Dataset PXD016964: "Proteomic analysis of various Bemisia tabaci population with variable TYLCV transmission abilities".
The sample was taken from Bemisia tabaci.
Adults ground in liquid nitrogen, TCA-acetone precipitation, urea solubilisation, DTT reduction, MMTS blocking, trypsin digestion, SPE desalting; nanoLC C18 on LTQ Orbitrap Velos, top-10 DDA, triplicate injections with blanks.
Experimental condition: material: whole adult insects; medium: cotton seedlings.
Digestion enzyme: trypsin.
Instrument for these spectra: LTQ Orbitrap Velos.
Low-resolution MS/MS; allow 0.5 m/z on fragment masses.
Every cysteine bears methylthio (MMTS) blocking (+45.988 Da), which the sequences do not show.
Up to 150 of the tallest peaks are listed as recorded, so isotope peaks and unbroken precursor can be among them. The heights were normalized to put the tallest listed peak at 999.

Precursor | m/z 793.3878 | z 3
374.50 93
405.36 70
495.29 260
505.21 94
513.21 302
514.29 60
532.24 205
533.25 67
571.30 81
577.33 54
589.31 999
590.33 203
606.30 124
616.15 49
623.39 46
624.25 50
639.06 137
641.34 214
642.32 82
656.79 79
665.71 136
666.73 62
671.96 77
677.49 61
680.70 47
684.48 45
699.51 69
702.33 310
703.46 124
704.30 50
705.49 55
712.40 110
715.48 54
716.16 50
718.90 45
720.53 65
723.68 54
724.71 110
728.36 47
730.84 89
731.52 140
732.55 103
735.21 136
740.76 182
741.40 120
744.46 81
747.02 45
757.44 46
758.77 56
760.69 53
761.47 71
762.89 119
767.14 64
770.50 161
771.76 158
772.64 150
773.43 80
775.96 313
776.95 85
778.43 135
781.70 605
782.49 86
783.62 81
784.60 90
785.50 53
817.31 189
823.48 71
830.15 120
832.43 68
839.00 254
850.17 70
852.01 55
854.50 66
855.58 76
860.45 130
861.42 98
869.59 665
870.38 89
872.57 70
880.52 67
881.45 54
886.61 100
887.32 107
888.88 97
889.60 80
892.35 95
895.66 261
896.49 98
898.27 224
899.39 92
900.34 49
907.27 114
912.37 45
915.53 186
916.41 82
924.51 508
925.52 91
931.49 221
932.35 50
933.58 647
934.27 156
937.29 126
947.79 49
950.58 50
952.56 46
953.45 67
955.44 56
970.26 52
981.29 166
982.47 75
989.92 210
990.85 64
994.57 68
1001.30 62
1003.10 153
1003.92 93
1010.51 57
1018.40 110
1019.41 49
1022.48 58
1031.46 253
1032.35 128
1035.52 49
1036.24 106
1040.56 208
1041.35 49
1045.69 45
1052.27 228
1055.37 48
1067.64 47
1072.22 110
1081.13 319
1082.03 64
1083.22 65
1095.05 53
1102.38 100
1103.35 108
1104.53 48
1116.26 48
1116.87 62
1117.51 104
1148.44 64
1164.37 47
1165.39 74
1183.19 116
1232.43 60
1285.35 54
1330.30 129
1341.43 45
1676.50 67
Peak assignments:
532.24	y(6)
589.31	y(7)
702.33	y(8)
817.31	y(9)
931.49	y(10)
1018.40	y(11)
639.06	y(13)++
712.40	y(14)++
740.76	y(15)++
869.59	y(17)++
933.58	y(18)++
989.92	y(19)++
1040.56	y(20)++
513.21	b(5)
641.34	b(6)
955.44	b(9)
781.70	b(14)++
839.00	b(15)++
895.66	b(16)++
1003.10	b(19)++
1081.13	b(21)++
571.30	y(7)-H2O
860.45	y(17)-H2O++
495.29	b(5)-H2O
624.25	b(6)-NH3
1031.46	b(20)++ or y(20)-H2O++
533.25	y(6) M+1
590.33	y(7) M+1
642.32	b(6) M+1
703.46	y(8) M+1
932.35	y(10) M+1
1019.41	y(11) M+1
Best candidate: GLQTLQEQGFEESNDIGGTGVAK
Probability correct: 99%
Elemental formula: C100H160N28O39; Monoisotopic mass: 2377.1397 Da; Intensity explained: 43%; Bond coverage: 15 of 22; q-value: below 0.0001; Organism: Bemisia tabaci